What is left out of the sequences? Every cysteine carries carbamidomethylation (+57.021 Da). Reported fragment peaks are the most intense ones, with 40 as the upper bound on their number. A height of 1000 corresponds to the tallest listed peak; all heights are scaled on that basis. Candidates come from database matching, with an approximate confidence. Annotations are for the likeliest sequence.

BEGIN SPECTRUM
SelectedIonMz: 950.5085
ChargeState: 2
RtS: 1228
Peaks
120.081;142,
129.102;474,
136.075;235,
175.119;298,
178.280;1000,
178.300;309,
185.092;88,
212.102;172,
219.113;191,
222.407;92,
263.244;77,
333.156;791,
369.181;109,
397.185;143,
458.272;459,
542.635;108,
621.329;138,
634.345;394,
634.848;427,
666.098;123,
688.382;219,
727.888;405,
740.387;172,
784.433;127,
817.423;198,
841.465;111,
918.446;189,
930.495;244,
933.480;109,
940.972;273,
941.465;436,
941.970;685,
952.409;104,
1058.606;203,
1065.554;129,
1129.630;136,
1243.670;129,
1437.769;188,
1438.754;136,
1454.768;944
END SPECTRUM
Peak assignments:
175.119 y(1) +R
458.272 y(4) +PVS
688.382 y(6) +MV
817.423 y(7) +E
930.495 y(8) +L
1058.606 y(9) +K
1129.630 y(10) +A
1243.670 y(11) +N
1454.768 y(13) +PN
727.888 y(13)++
784.433 y(14)++ +L
841.465 y(15)++ +N
219.113 b(2) +FA
333.156 b(3) +N
1437.769 y(13)-NH3
212.102 int(PN)
397.185 int(PNNA)
120.081 F immonium
Proposed sequence: FANLPNNAKLEMVPVSR
How sure: confident, 99%
Modifications: none
Monoisotopic mass: 1899.0037 Da
Explained intensity: 47%
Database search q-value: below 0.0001

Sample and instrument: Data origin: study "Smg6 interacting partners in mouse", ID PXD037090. Organism of origin: Mus musculus. Sample conditions: material: chromatoid body from testis; genotype: control (Smg6 floxed, Ngn3-Cre negative); extract: DDX4 immunoprecipitation (chromatoid body isolation). The peptides result from digestion with trypsin. Data were collected with HCD fragmentation on LTQ Orbitrap Elite.